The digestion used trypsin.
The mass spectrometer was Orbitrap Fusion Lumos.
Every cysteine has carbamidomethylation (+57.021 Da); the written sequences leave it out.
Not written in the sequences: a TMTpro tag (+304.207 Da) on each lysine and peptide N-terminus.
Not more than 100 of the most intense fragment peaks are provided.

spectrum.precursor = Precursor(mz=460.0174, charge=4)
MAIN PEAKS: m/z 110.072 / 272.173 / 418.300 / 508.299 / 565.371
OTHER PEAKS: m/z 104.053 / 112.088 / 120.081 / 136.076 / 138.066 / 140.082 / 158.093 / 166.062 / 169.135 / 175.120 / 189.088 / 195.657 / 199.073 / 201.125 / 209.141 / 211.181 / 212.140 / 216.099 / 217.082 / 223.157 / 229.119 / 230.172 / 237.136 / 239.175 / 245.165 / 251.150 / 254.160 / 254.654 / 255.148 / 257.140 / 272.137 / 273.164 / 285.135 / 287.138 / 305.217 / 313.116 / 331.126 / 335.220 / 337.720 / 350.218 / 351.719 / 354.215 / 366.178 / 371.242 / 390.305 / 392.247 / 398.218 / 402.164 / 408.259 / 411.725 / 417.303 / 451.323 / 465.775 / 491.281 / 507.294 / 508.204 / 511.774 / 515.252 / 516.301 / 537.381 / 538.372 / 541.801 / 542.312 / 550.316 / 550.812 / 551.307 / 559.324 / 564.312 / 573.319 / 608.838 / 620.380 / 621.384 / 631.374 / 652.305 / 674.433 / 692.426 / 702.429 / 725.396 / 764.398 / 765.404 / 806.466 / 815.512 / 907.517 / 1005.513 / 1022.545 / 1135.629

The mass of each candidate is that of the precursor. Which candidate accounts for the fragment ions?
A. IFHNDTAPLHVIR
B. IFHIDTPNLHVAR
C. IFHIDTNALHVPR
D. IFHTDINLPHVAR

Answer: C

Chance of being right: 0.99
Peak labels: imm(H) = 110.07 | b2 = 565.37 | y2 = 272.17 | y4 = 508.30 | b1 = 418.30 | b3(2+) = 351.72 | b5(2+) = 465.78 | imm(F) = 120.08 | y3 = 371.24 | y1 = 175.12 | y4(2+) = 254.65 | b3 = 702.43 | y2-17 = 255.15 | b7(2+) = 573.32 | b6-18(2+) = 507.29 | internal-HV-28 = 209.14 | a1 = 390.31 | internal-HV = 237.14 | y5 = 621.38 | b8(2+) = 608.84 | b7-18(2+) = 564.31 | b6(2+) = 516.30 | whole tag = 305.22 | internal-HI-28 = 223.16 | y6 = 692.43 | internal-HI = 251.15 | b4(2+) = 408.26 | internal-DTNA = 402.16 | b10-17(2+) = 725.40 | y9 = 1022.55 | a2 = 537.38 | internal-TN = 216.10 | internal-FH = 285.14 | y8 = 907.52 | a3 = 674.43 | internal-DTN = 331.13 | internal-ID = 229.12 | y7 = 806.47 | y1-17 = 158.09 | b4 = 815.51 | y10 = 1135.63 | internal-TNA = 287.14 | internal-DTN-18 = 313.12 | y4-17 = 491.28 | internal-LHV = 350.22 | internal-DT = 217.08 | imm(R-17) = 112.09 | internal-DT-28 = 189.09 | internal-FH-28 = 257.14 | internal-DT-18 = 199.07 | y2-18 = 254.16 | y9-17 = 1005.51 | internal-ID-28 = 201.13 | internal-FHI = 398.22 | y9(2+) = 511.77 | y3-17 = 354.22 | internal-HID = 366.18